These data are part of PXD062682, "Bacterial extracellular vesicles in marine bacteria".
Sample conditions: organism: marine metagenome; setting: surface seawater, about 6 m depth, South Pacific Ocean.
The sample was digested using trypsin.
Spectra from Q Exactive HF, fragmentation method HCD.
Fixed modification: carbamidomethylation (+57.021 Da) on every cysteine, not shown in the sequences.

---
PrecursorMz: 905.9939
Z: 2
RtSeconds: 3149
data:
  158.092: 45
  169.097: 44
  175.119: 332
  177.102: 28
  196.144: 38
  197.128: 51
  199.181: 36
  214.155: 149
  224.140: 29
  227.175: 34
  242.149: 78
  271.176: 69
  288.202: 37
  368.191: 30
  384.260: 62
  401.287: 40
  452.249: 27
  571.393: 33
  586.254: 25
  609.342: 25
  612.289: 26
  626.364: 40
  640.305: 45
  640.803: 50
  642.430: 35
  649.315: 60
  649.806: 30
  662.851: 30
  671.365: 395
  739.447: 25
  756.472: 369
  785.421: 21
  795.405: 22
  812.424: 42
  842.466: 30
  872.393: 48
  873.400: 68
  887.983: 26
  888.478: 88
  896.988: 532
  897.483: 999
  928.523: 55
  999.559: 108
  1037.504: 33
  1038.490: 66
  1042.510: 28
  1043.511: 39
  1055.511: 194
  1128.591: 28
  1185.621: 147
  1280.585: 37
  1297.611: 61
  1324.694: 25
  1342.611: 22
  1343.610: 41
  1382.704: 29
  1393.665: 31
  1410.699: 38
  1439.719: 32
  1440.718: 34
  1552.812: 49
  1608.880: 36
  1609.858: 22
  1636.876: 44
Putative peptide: QILDRGEAGDNAGILLR
Match confidence: almost certain
Molecular formula: C76H131N25O26
Theoretical neutral mass: 1809.9697 Da
Mass error: +2.0 ppm
Share of listed intensity explained: 87%
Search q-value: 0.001
Observed mass: 1809.973 Da
Residues whose order the peaks leave open: Q1-I2, L3-D4, G9-D10
Peak assignments:
158.09	y1-NH3
175.12	y1
199.18	int. IL-CO
214.16	a2
224.14	b2-H2O
227.18	int. IL
242.15	b2
271.18	y2-NH3
288.20	y2
384.26	y3-NH3
401.29	y3
452.25	b4-H2O
571.39	y5
612.29	b12-NH3++
626.36	b5
640.31	b13-H2O++
640.80	b13-H2O++ M+1
642.43	y6
649.32	b13++
662.85	y13-NH3++
671.37	y13++
739.45	y7-NH3
756.47	y7
785.42	y15++
795.41	b7-NH3
812.42	b7
896.99	parent-H2O++
897.48	parent-NH3++
928.52	y9
999.56	y10
1037.50	b10-H2O
1038.49	b10-NH3
1055.51	b10
1128.59	y11
1185.62	y12
1280.59	b13-NH3
1297.61	b13
1324.69	y13-NH3
1382.70	a14
1393.67	b14-NH3
1410.70	b14
1439.72	y14-NH3
1440.72	y14-NH3 M+1
1552.81	y15-NH3
1608.88	a16
1636.88	b16